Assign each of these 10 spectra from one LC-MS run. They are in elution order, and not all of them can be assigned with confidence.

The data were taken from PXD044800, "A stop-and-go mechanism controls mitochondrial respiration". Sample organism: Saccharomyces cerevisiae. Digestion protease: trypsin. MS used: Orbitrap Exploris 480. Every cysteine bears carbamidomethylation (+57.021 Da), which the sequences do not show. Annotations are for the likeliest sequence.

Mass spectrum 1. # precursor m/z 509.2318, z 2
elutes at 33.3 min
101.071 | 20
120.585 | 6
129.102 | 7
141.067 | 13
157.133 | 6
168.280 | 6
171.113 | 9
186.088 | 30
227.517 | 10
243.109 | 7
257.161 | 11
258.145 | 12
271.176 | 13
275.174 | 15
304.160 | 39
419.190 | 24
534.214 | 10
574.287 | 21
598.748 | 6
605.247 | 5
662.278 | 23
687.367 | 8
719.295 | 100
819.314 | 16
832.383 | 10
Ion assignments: y2 +ER (304.160), y3 +D (419.190), y4 +N[Deamidated] (534.214), y5 +A (605.247), y6 +G (662.278), y7 +G (719.295), y8 +L (832.383), b3 +GGA (186.088), int(LG) (171.113)
Matches:
1) GGALGGAN[Deamidated]DER (prob. 99%)
Mods: deamidation on N8 | Formula: C39H64N14O18 | Bond coverage: 7 of 10 | Source protein: Mitochondrial inner membrane m-AAA protease component YTA10 (AFG3, P39925) | Neutral mass: 1016.449 Da

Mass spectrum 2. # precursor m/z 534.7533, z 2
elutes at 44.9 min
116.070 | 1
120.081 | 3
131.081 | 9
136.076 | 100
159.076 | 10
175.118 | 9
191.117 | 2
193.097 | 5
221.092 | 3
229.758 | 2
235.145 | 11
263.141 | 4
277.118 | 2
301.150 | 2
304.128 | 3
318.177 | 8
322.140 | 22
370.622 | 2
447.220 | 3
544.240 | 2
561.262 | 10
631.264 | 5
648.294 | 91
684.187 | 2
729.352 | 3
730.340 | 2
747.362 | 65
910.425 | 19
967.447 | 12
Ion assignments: y1 +R (175.118), y2 +E[Methyl] (318.177), y3 +E (447.220), y4 +N (561.262), y5 +S (648.294), y6 +V (747.362), y7 +Y (910.425), y8 +G (967.447), b2 +TG (159.076), b3 +Y (322.140), y2-NH3 (301.150), y4-NH3 (544.240), y5-NH3 (631.264), y6-H2O (729.352), y6-NH3 (730.340), b3-H2O (304.128), a2 (131.081), int(GY-CO) (193.097), int(GY) (221.092), int(YV-CO) (235.145), int(YV) (263.141), imm Y (136.076)
Matches:
1) TGYVSNEE[Methyl]R (prob. 90%)
Mods: methylation on E8 | Formula: C44H69N13O18 | Bond coverage: 8 of 8 | Source protein: Respiratory supercomplex factor 2, mitochondrial (RCF2, P53721) | Neutral mass: 1067.492 Da

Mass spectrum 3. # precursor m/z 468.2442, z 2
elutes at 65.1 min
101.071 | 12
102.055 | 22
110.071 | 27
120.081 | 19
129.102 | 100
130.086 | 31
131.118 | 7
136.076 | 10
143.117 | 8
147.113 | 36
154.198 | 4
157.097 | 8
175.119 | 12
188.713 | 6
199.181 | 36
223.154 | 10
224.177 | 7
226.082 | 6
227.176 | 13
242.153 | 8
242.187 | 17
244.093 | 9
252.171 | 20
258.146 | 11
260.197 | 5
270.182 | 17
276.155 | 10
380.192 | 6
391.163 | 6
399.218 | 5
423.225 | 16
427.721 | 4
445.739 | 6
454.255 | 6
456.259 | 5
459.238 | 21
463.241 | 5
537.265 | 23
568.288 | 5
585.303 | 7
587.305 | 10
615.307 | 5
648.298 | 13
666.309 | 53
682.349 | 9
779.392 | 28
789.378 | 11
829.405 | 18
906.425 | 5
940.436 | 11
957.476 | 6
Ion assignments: y1 +K (147.113), y2 +E (276.155), y3 +F (423.225), y4 +N (537.265), y5 +E (666.309), y6 +L (779.392), b1 +[Formyl]-K (157.097), b2 +L (270.182), b6 (789.378), y1-NH3 (130.086), y2-H2O (258.146), y5-H2O (648.298), b2-H2O (252.171), a1 (129.102), a2 (242.187), prec-H2O(2+) (459.238), int(EN-H2O) (226.082), int(EN) (244.093), int(ENF) (391.163), imm E (102.055), imm F (120.081)
Matches:
1) [Formyl]-KLENFEK (prob. 85%)
2) K[Formyl]LENFEK (prob. 5%)
The fragments leave the site open.
Mods: formylation on the N-terminus | Formula: C42H66N10O14 | Bond coverage: 6 of 6 | Source protein: Small ribosomal subunit protein uS4m (NAM9, P27929) | Neutral mass: 934.474 Da

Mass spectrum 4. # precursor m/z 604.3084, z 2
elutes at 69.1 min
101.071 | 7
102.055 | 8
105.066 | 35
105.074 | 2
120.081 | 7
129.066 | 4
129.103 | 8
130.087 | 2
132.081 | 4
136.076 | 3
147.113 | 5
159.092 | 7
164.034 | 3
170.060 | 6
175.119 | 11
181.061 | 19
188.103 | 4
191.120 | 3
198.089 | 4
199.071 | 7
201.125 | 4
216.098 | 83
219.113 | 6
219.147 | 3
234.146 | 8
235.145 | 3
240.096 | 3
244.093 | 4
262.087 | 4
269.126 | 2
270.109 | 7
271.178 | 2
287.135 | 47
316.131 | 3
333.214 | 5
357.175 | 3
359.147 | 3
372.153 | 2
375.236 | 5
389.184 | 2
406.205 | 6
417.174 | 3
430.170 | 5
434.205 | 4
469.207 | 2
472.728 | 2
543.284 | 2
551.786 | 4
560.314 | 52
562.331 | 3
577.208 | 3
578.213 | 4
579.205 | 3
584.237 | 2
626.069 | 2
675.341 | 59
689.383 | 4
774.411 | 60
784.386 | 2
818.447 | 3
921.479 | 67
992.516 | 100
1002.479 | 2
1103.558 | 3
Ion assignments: y1 +R (175.119), y3 +SL (375.236), y5 +GQ (560.314), y6 +D (675.341), y7 +V (774.411), y8 +F (921.479), y9 +A (992.516), b2 +SQ (216.098), b3 +A (287.135), b4 +F (434.205), y2-NH3 (271.178), y5-NH3 (543.284), y10-NH3 (1103.558), y10-H2O(2+) (551.786), b2-H2O (198.089), b2-NH3 (199.071), b3-H2O (269.126), b3-NH3 (270.109), b4-NH3 (417.174), a2 (188.103), a4 (406.205), int(SL) (201.125), int(AF) (219.113), imm Q (101.071), imm F (120.081)
Matches:
1) SQAFVDGQSLR (prob. 99%)
Mods: none | Formula: C51H82N16O18 | Bond coverage: 7 of 10 | Source protein: Probable 2-methylcitrate dehydratase (PDH1, Q12428) | Neutral mass: 1206.602 Da

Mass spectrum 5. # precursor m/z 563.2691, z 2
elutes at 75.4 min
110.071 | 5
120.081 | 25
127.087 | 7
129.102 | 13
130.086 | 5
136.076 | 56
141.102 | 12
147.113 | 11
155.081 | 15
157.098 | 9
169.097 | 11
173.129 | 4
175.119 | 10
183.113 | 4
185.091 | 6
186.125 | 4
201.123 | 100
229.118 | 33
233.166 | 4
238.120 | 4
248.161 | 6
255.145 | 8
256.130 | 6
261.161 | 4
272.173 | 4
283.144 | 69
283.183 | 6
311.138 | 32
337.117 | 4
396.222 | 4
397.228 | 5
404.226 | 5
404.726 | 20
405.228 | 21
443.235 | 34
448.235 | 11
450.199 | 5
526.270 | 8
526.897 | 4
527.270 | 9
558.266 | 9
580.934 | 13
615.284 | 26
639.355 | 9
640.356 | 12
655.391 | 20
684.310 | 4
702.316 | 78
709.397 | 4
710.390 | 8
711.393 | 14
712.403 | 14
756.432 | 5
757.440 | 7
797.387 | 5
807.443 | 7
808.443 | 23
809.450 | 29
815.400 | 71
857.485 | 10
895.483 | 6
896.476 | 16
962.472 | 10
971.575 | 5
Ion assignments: y1 +R (175.119), y2 +P (272.173), y4 +GN (443.235), y5 +N[Deamidated] (558.266), y6 +G (615.284), y7 +S (702.316), y8 +L (815.400), y9 +F (962.472), b2 +YF (311.138), y2-NH3 (255.145), y7-H2O (684.310), y8-H2O (797.387), a2 (283.144), a3 (396.222), int(LS-CO) (173.129), int(LS-H2O) (183.113), int(LS) (201.123), int(FL-CO) (233.166), int(FL) (261.161), imm F (120.081), imm Y (136.076)
Matches:
1) YFLSGN[Deamidated]GNPR (prob. 99%)
Mods: deamidation on N6 | Formula: C50H72N14O16 | Bond coverage: 8 of 9 | Source protein: Small ribosomal subunit protein mS29 (RSM23, Q01163) | Neutral mass: 1124.524 Da

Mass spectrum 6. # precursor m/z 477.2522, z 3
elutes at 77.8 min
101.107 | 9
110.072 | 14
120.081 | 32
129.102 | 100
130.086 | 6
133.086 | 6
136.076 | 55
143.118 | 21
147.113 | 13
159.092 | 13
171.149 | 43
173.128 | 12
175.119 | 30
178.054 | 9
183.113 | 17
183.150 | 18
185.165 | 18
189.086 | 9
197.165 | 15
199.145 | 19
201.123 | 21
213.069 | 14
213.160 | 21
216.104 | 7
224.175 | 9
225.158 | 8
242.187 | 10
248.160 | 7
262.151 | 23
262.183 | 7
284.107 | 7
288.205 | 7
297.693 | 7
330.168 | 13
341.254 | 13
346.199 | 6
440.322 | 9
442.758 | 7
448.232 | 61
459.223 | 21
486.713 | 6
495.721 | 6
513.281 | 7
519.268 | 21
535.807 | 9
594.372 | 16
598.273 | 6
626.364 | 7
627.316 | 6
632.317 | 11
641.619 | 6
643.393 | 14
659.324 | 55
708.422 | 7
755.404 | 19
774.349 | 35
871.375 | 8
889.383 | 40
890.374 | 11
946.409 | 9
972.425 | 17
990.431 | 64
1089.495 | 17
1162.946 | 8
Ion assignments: y1 +R (175.119), y2 +S (262.151), y3 +W (448.232), y4 +A (519.268), y6 +GT[Dehydrated] (659.324), y6(2+) (330.168), y7 +D (774.349), y8 +D (889.383), y9 +T (990.431), y9(2+) (495.721), y10 +V (1089.495), b2 +KL (242.187), b3 +V (341.254), b4 +V (440.322), y3-NH3(2+) (216.104), y8-H2O (871.375), y9-H2O (972.425), y9-H2O(2+) (486.713), b2-H2O (224.175), b2-NH3 (225.158), b5-H2O(2+) (262.183), a1 (101.107), int(VV-CO) (171.149), int(VT-CO) (173.128), int(VT-H2O) (183.113), int(LV-CO) (185.165), int(VV) (199.145), int(VT) (201.123), int(LV) (213.160), imm W (159.092)
Matches:
1) KLVVTDDGT[Dehydrated]AWSR (prob. 85%)
2) none of these (prob. 15%)
Mods: dehydration on T9 | Formula: C63H100N18O20 | Bond coverage: 10 of 12 | Source protein: MICOS complex subunit MIC12 (MIC12, P38341) | Neutral mass: 1428.735 Da

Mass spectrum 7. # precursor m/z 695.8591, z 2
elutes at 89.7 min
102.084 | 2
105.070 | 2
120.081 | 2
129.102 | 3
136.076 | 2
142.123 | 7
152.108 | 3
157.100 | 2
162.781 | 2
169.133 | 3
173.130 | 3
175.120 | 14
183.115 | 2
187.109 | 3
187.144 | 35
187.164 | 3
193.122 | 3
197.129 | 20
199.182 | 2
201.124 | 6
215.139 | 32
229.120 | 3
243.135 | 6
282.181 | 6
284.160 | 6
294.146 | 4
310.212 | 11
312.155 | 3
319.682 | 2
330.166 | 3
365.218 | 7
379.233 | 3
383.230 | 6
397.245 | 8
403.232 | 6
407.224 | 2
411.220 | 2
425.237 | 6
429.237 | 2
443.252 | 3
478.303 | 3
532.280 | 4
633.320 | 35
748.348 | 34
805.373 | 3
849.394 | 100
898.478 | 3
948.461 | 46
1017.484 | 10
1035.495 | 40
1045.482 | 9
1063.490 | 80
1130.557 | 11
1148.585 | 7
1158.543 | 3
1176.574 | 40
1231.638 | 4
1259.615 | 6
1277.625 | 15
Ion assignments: y1 +R (175.120), y3 +VE (403.232), y4 +E (532.280), y5 +T (633.320), y6 +D (748.348), y7 +T (849.394), y8 +V (948.461), y9 +S[Formyl] (1063.490), y10 +I (1176.574), y11 +T (1277.625), b2 +LT (215.139), b4 +IS[Formyl] (443.252), y9-H2O (1045.482), y11-H2O (1259.615), b2-H2O (197.129), b3-H2O (310.212), b4-H2O (425.237), a2 (187.144), int(VT-CO) (173.130), int(VT-H2O) (183.115), int(VT) (201.124), int(IS[Formyl]) (229.120), int(TIS[Formyl]-H2O) (312.155), int(TIS[Formyl]) (330.166), int(TIS[Formyl]V) (429.237)
Matches:
1) LTIS[Formyl]VTDTEVER (prob. 90%)
Mods: formylation on S4 | Formula: C58H99N15O24 | Bond coverage: 10 of 11 | Source protein: Cytochrome b-c1 complex subunit 1, mitochondrial (COR1, P07256) | Neutral mass: 1389.704 Da

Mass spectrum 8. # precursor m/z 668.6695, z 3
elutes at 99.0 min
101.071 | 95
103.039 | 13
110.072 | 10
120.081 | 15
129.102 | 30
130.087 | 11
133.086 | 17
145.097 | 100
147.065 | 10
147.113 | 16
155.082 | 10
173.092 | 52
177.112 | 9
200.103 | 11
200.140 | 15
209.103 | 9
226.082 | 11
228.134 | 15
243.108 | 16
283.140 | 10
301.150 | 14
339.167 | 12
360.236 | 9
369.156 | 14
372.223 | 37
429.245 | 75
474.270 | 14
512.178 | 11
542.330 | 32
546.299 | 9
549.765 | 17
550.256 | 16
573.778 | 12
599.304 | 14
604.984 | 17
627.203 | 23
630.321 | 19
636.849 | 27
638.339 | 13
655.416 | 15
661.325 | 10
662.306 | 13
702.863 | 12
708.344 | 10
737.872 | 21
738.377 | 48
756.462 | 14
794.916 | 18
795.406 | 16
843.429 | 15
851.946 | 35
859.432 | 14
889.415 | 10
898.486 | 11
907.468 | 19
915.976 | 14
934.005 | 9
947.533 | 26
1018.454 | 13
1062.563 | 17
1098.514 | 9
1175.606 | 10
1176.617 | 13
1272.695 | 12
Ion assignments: y8 (947.533), y8(2+) (474.270), y9 +D (1062.563), y11 +PI (1272.695), y11(2+) (636.849), imm Q (101.071), imm F (120.081)
Matches:
1) ASQGNGSEPIDPSKLEFAR selected as M+1 (prob. 40%)
2) ASQGN[Deamidated]GSEPIDPSKLEFAR (prob. 10%)
3) none of these (prob. 50%)
Either deamidation, or the instrument picked a heavier isotope.
Neutral mass: 2002.987 Da (M+1 peak)

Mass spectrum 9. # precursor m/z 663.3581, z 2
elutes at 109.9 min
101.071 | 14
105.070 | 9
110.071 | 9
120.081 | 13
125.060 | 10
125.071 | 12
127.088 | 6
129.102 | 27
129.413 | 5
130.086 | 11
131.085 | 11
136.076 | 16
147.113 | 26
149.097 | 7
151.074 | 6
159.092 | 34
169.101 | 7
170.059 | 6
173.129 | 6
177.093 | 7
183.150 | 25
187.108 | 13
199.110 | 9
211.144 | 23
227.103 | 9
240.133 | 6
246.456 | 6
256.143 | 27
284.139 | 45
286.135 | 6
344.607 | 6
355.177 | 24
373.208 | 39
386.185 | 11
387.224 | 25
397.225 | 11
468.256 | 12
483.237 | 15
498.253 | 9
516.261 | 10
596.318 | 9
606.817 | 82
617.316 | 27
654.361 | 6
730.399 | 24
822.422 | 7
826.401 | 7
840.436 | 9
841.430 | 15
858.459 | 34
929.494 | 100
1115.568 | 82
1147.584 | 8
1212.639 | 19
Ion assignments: y1 +K (147.113), y3 +PE (373.208), y4 +E[Methyl] (516.261), y5 +T (617.316), y6 +L (730.399), y7 +Q (858.459), y8 +A (929.494), y9 +W (1115.568), y10 +P (1212.639), y10(2+) (606.817), b2 +LP (211.144), b3 +W (397.225), b4 +A (468.256), b5 +Q (596.318), y1-H2O (129.102), y1-NH3 (130.086), y4-H2O (498.253), y7-H2O (840.436), y7-NH3 (841.430), a2 (183.150), prec-H2O(2+) (654.361), int(PE-CO) (199.110), int(PE) (227.103), int(PW-CO) (256.143), int(PW) (284.139), int(PWA) (355.177), int(WAQ) (386.185), int(PWAQ) (483.237), imm Q (101.071), imm W (159.092)
Matches:
1) LPWAQLTE[Methyl]PEK (prob. 80%)
2) LPWAQLTEPE[Methyl]K (prob. 10%)
The fragments leave the site open.
Source protein: Cytochrome c oxidase subunit 5A, mitochondrial (COX5A, P00424) | Neutral mass: 1324.702 Da

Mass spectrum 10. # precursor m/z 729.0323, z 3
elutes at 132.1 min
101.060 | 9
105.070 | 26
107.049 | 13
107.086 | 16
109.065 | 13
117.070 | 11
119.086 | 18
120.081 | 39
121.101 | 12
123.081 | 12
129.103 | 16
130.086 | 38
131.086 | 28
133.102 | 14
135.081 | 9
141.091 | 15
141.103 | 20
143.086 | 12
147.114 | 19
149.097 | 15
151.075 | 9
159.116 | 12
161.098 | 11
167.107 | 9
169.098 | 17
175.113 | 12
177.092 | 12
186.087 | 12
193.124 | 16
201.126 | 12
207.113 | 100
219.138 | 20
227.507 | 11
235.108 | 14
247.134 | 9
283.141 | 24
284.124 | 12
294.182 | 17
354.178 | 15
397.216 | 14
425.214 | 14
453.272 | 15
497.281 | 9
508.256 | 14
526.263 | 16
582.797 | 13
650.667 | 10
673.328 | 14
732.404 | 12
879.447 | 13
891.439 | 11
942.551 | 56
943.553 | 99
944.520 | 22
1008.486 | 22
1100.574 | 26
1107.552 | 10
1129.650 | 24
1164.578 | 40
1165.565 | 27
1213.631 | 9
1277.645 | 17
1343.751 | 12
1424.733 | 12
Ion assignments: y1 +K (147.114), y2 +F (294.182), y6 (732.404), y7 +M[Oxidation] (879.447), y8 +E (1008.486), y9 +V (1107.552), y10 +G (1164.578), y10(2+) (582.797), y11 +L (1277.645), y12 +F (1424.733), y16(2+) (891.439), y18(3+) +PA (650.667), b2 +SF (235.108), y1-H2O (129.103), y1-NH3 (130.086), y10-CH4SO (1100.574), a2 (207.113), int(PAN) (283.141), int(PANA) (354.178), int(PANAA) (425.214), int(PANAAT) (526.263), imm F (120.081)
Matches:
1) SFPANAATFLGVEM[Oxidation]THSLFK selected as M+1 (prob. 99%)
Mods: oxidation on M14 | Formula: C100H150N24O29S | Bond coverage: 11 of 19 | Source protein: Mitochondrial carnitine carrier (CRC1, Q12289) | Neutral mass: 2184.075 Da (M+1 peak)